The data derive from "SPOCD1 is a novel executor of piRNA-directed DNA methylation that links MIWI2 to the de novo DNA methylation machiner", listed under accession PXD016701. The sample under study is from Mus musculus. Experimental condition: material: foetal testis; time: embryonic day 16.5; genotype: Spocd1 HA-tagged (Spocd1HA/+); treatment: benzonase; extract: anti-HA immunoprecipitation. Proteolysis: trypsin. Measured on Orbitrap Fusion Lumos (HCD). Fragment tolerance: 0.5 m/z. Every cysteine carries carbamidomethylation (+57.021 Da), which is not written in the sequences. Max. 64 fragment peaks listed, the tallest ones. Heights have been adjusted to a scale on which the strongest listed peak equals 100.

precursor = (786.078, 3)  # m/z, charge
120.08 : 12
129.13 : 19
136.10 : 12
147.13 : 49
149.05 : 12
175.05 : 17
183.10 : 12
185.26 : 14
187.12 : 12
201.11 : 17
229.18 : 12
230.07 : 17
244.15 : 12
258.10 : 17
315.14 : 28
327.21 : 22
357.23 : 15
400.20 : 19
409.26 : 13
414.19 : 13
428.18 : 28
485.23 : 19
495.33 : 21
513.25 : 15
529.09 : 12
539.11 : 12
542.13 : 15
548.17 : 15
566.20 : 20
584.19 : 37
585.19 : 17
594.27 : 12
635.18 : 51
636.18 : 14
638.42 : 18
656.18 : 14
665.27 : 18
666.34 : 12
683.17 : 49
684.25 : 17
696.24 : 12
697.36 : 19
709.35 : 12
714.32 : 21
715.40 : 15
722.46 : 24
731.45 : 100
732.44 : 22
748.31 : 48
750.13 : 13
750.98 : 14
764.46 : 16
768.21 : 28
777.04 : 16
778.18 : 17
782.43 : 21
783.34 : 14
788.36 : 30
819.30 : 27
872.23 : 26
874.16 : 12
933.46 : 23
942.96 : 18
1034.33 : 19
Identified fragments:
  175.05 y1
  548.17 y4
  635.18 y5
  748.31 y6
  819.30 y7
  933.46 y8
  1034.33 y9
  683.17 y12^2
  731.45 y13^2
  788.36 y14^2
  258.10 b3
  357.23 b4
  485.23 b5
  584.19 b6
  782.43 b8
  230.07 a3
  585.19 b6 isotope
  636.18 y5 isotope
Candidate peptides:
* VASVQVVVIPCGITNALSEEDR, probability 99%
Modifications: only the fixed ones; Formula: C100H170N28O35S; Explained intensity: 40%; Bond coverage: 14 of 21; Order not shown by the fragments: V1-S3, C11-I13, E19-D21